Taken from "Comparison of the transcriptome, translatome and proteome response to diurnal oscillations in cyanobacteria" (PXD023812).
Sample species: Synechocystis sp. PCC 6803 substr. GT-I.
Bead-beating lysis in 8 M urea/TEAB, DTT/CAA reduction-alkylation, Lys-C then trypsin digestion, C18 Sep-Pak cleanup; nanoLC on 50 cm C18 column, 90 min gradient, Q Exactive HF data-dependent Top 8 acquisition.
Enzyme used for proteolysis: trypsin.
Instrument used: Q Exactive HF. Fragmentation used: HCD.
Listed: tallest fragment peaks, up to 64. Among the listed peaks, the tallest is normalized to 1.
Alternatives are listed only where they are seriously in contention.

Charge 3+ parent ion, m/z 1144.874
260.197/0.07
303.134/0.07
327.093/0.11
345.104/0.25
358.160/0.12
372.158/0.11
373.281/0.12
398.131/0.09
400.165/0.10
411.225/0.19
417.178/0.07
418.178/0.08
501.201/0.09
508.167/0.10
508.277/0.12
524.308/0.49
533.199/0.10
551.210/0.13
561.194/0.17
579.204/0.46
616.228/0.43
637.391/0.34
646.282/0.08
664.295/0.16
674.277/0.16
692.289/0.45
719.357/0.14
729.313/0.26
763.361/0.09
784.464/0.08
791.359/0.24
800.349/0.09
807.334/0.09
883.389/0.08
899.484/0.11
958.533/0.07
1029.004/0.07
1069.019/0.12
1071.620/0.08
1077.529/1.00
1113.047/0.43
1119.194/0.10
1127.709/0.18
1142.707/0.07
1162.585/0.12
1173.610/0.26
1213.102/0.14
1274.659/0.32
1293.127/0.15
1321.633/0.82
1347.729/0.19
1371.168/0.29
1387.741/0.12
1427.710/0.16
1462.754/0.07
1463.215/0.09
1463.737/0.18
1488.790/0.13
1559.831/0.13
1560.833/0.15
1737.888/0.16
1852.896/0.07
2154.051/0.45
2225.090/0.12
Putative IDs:
1) N[Deamidated]GGDYALVGC[Carbamidomethyl]TVAPGFDFQDFELANREDLLK | fairly confident, 95%
Modifications: deamidation on N1 and carbamidomethylation on C10
Chemical formula: C152H226N38O51S
Bonds covered: 19 of 30
Source protein: Sll1188 protein (sll1188, P72845)
Organism: Synechocystis sp.
Order not shown by the fragments: N1-D4, G15-F16, F18-Q19, F21-E22, A24-D28, L30-K31
Ions assigned: 260.197 is y2, 327.093 is b4-H2O, 345.104 is b4, 358.160 is internal-EDL, 373.281 is y3, 417.178 is internal-PGFD, 418.178 is internal-VGC[Carbamidomethyl]T, 508.167 is b5, 551.210 is a6, 561.194 is b6-H2O, 579.204 is b6, 664.295 is a7, 674.277 is b7-H2O, 692.289 is b7, 763.361 is a8, 791.359 is b8, 958.533 is y8, 1029.004 is y17^2, 1069.019 is y18-NH3^2, 1071.620 is y9, 1077.529 is y18^2, 1113.047 is y19^2, 1162.585 is y20^2, 1213.102 is y21^2, 1293.127 is y22^2, 1321.633 is y23^2, 1347.729 is y11, 1371.168 is y24^2, 1427.710 is y25^2, 1462.754 is y12, 1463.215 is y26^2, 1737.888 is y14, 1852.896 is y15, 2154.051 is y18, 2225.090 is y19